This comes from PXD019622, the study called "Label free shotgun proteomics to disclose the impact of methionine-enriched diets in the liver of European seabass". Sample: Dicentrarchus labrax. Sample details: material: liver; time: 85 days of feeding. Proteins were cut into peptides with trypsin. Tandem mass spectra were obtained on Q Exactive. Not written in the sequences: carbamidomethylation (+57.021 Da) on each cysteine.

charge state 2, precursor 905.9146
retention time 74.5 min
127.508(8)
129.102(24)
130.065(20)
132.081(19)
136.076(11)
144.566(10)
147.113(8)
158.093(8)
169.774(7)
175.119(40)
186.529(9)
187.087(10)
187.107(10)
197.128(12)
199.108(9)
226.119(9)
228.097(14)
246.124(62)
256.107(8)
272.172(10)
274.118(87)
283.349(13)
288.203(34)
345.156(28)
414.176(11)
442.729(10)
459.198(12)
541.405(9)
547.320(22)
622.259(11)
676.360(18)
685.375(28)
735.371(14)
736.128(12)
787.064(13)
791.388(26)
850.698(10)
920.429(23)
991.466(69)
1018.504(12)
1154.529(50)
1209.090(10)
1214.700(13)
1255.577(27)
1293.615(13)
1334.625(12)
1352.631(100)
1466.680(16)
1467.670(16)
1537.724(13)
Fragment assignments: imm Y 136.076 | y_1-NH3 158.093 | y_1 175.119 | internal-PT 199.108 | a_2 246.124 | b_2-H2O 256.107 | b_2 274.118 | b_3 345.156 | b_4 459.198 | y_5 547.320 | y_6 676.360 | y_7 791.388 | y_8 920.429 | y_9 991.466 | y_10 1154.529 | y_11 1255.577 | y_12-H2O 1334.625 | y_12 1352.631 | y_13 1466.680 | y_14 1537.724
Leading candidate: SWANPTYAEDEGTLTR [99%]
Modifications: none
Chemical formula: C78H115N21O29
Calculated monoisotopic mass: 1809.8170 Da
Precursor mass error: -1.3 ppm
Bond coverage: 11 of 15
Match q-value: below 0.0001